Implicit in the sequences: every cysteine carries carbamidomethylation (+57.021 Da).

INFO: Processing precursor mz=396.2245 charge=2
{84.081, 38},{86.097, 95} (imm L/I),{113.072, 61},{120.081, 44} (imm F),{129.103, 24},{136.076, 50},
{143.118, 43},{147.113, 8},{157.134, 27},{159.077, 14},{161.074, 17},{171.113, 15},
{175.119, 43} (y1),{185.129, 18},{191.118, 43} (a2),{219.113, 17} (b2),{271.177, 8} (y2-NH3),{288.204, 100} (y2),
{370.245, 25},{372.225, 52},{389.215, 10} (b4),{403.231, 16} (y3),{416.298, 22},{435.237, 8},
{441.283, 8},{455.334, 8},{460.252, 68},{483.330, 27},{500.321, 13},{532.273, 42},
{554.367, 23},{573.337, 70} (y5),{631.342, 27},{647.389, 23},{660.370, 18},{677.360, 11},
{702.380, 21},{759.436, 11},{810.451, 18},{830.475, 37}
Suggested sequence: AFVADLR, probability 50%; alternatively AFIAVDR, probability 10%
Different peptides fit this precursor.
Neutral mass: 790.434 Da
Probably mixed in: GMDAYFKPGAK, charge 3, m/z 395.53; its peaks: 147.113 y1, 372.225 y4, 500.321 y5, 647.389 y6, 810.451 y7

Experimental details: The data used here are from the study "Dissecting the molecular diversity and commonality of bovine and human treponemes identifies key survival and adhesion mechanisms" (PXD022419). The sample: organism: Treponema phagedenis; material: cell pellet. Peptides were produced with trypsin as the protease. The data come from Q Exactive.